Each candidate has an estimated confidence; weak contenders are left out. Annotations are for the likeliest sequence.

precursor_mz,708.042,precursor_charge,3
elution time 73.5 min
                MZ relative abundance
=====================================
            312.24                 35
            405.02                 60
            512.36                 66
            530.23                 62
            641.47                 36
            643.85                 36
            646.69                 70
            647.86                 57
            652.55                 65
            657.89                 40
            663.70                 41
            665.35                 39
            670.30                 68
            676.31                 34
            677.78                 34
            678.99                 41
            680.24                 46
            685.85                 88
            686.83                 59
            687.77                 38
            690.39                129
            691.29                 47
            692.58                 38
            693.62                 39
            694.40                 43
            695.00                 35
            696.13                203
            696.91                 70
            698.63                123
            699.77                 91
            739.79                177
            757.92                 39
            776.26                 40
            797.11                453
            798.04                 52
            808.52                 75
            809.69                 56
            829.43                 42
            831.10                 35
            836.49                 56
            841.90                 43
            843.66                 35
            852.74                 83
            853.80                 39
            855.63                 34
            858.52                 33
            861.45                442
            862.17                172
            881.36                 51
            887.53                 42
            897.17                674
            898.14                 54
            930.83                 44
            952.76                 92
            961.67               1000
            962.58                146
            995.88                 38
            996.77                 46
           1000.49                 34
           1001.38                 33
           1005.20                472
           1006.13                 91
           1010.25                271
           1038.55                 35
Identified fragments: 530.23 is b5+, 739.79 is y14++, 797.11 is y15++, 808.52 is y8+, 852.74 is y16-H2O++ or b16-NH3++, 897.17 is y17++, 952.76 is y18-H2O++ or b18++, 961.67 is y18++, 1005.20 is y19++
Match: LSEAEDADEQLLGHLVLAAK
Match probability: 0.90
Close rivals: none close
Elemental formula: C92H152N24O33 | Monoisotopic mass: 2121.0954 Da | Intensity explained: 45% | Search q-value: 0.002

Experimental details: organism=Magallana gigas. Sample details: material: gill mitochondria. The enzyme used for digestion was trypsin. Precursor fragmentation: CID. The fragment scans are low resolution (about ±0.5 m/z).